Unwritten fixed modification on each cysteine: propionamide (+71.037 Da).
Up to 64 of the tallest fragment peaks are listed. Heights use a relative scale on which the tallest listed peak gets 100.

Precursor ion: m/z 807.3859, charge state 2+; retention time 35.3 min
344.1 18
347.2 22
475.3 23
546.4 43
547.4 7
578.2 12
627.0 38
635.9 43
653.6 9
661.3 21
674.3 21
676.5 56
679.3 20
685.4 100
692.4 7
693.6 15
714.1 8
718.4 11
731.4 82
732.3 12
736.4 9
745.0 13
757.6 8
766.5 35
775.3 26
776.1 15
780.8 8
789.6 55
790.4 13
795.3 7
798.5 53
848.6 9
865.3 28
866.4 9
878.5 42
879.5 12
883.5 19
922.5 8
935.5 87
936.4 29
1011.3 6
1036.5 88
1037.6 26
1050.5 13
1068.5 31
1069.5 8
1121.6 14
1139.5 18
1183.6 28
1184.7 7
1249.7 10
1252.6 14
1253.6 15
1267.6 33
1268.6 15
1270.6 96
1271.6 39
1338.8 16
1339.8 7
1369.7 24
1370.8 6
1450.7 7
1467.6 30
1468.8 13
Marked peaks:
347.2 y3 +AEK
475.3 y4 +Q
546.4 y5 +A
674.3 y6 +Q
731.4 y7 +G
878.5 y8 +F
935.5 y9 +G
1036.5 y10 +T
1183.6 y11 +M[Oxidation]
1270.6 y12 +S
635.9 y12^2
1369.7 y13 +V
685.4 y13^2
344.1 b3 +MIV
578.2 b5 +SM[Oxidation]
679.3 b6 +T
736.4 b7 +G
883.5 b8 +F
1068.5 b10 +GQ
1139.5 b11 +A
1267.6 b12 +Q
1338.8 b13 +A
1467.6 b14 +E
1252.6 y12-H2O
1253.6 y12-NH3
661.3 b6-H2O
718.4 b7-H2O
922.5 b9-H2O
1050.5 b10-H2O
1121.6 b11-H2O
1450.7 b14-NH3
798.5 precursor-H2O^2
547.4 y5 isotope
732.3 y7 isotope
879.5 y8 isotope
936.4 y9 isotope
1037.6 y10 isotope
1069.5 b10 isotope
1184.7 y11 isotope
1268.6 b12 isotope
1271.6 y12 isotope
1339.8 b13 isotope
1370.8 y13 isotope
1468.8 b14 isotope
Shortlist:
* MIVSM[Oxidation]TGFGQAQAEK [0.99]
Modified residues: oxidation on M5
Calculated monoisotopic mass: 1612.7589 Da
Share of listed intensity explained: 77%
Backbone bonds with an ion: 13 of 14
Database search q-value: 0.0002
Precursor neutral mass: 1612.757 Da

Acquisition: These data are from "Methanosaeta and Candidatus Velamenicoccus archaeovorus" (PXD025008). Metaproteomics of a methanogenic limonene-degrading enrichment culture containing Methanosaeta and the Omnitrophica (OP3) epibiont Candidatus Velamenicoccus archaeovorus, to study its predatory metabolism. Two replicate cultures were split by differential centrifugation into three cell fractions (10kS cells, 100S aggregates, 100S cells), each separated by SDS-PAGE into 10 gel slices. The sample: run type: fraction series; organism: Methanosaeta and Candidatus Velamenicoccus archaeovorus (enrichment culture); material: cells; medium: methanogenic medium with limonene as carbon source; extract: 10 000 S pellet (10kS cells); fraction: gel slice 02. The digesting enzyme was trypsin. Instrument: LTQ Orbitrap Velos; fragmentation: CID. Expect fragment mass errors of up to 0.5 m/z.